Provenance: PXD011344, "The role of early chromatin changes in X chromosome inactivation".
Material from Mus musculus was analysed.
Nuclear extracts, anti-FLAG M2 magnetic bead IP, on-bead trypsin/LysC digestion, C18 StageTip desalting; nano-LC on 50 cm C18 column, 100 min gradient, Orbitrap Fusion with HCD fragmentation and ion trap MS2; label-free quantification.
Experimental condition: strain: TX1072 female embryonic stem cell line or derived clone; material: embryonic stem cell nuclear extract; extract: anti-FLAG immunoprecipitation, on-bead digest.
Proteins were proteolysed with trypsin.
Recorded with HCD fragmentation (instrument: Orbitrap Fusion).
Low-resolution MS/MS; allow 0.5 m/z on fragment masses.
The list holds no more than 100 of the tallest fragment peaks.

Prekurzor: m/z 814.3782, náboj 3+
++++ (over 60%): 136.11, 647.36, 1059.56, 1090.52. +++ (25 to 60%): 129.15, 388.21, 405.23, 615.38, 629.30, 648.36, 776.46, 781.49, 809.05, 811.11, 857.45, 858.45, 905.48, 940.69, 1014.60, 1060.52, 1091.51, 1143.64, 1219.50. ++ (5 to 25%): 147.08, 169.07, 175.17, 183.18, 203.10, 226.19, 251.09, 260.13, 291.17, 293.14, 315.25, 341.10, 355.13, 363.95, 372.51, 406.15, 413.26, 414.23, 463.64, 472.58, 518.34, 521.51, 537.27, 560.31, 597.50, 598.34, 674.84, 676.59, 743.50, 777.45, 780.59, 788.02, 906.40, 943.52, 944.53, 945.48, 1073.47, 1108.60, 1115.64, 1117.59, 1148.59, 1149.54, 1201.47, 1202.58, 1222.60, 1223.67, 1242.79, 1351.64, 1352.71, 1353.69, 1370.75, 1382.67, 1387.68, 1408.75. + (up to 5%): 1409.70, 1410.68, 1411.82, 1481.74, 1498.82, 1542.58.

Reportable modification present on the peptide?
The answer is no.

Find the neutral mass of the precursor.
That works out to 2440.113 Da: (m/z − 1.00728) × 3.

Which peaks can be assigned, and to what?
129.15: a1 or y1-H2O
136.11: immonium Y
147.08: y1
203.10: y4++
291.17: y3
388.21: y4-NH3
405.23: y4
413.26: b3
518.34: y5
560.31: b4
629.30: b5-H2O or y6-H2O
647.36: y6 or b5
676.59: b11++
776.46: y7
777.45: y7 M+1
857.45: b7
905.48: y8
906.40: y8 M+1
944.53: b8
1059.56: b9
1060.52: b9 M+1
1073.47: y10-NH3
1090.52: y10
1091.51: y10 M+1
1202.58: y11-NH3
1219.50: y11
1222.60: b10
1223.67: b10 M+1
1351.64: b11
1382.67: y12
1408.75: b12
1409.70: b12 M+1

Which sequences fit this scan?
RQQFSPLSDYEGQEEELNGSK (prob. 0.99)

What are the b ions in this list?
b3, b4, b7, b8, b9, b10, b11 and b12.

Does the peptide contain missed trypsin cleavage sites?
1: after R1.